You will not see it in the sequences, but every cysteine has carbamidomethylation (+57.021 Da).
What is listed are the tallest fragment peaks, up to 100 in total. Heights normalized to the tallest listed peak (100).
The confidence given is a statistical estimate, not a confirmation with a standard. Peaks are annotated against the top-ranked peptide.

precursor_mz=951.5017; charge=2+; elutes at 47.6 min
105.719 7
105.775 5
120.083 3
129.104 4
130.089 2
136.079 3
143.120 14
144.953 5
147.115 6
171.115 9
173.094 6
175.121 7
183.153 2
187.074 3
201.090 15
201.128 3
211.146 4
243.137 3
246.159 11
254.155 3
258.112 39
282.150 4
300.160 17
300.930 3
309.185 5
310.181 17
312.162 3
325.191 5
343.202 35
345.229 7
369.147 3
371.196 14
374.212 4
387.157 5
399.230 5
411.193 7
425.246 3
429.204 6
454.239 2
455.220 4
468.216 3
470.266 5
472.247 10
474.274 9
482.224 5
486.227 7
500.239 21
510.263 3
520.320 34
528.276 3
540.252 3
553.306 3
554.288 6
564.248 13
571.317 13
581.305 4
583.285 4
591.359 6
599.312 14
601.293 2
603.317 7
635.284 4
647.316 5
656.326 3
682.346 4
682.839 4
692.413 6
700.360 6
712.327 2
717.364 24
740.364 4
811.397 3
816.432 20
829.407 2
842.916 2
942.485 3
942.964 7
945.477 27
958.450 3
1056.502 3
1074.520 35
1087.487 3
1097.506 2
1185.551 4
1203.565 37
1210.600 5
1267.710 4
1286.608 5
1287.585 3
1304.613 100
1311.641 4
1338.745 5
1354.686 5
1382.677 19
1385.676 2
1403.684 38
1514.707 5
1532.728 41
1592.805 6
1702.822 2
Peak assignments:
  147.115 y1+ +K
  310.181 y2+ +Y
  520.320 y4+ +PL
  591.359 y5+ +A
  692.413 y6+ +T
  1267.710 y11+
  1338.745 y12+ +A
  564.248 b4+
  635.284 b5+ +A
  1097.506 b9+
  1210.600 b10+ +I
  1311.641 b11+ +T
  656.326 b11++
  1382.677 b12+ +A
  740.364 b13++ +P
  1592.805 b14+ +L
  129.104 y1-H2O+
  130.089 y1-NH3+
  540.252 b9-H2O++
  647.316 b11-H2O++
  682.839 b12-H2O++
  1354.686 a12+
  942.485 precursor-H2O++
  136.079 Y immonium
Likeliest peptide: YREDAPYTTITAPLYK
Confidence: very strong
PTMs: none
Elemental formula: C88H132N20O27
Theoretical neutral mass: 1900.9571 Da
Error: +16.7 ppm
Matched intensity: 18%
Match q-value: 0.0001
From protein: asparagine synthase (glutamine-hydrolyzing) (asnB, A0A1D2LRT6)
Protein positions: 442-457
Stretches of unproven order: Y1-D4, P6-T9
Likely also present: AEGIEVTEEEVNEEVAR, 2+, precursor 951.96. Ions: y1+ 175.121, b2+ 201.090, y2+ 246.159, b3+ 258.112, y3+ 345.229, b4+ 371.196, y4+ 474.274, b5+ 500.239, b6+ 599.312, y5+ 603.317, b7+ 700.360, y6+ 717.364, y7+ 816.432, b8+ 829.407, y8+ 945.477, b9+ 958.450, y9+ 1074.520, b10+ 1087.487, y10+ 1203.565, y11+ 1304.613, y12+ 1403.684, y13+ 1532.728

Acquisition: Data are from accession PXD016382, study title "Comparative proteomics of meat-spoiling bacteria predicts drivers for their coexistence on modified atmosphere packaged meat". Recorded for this sample: material: bacterial cells; medium: meat simulation medium; time: exponential growth phase. Cleavage enzyme: trypsin. Fragmentation was carried out by HCD, with Q Exactive HF-X as the instrument.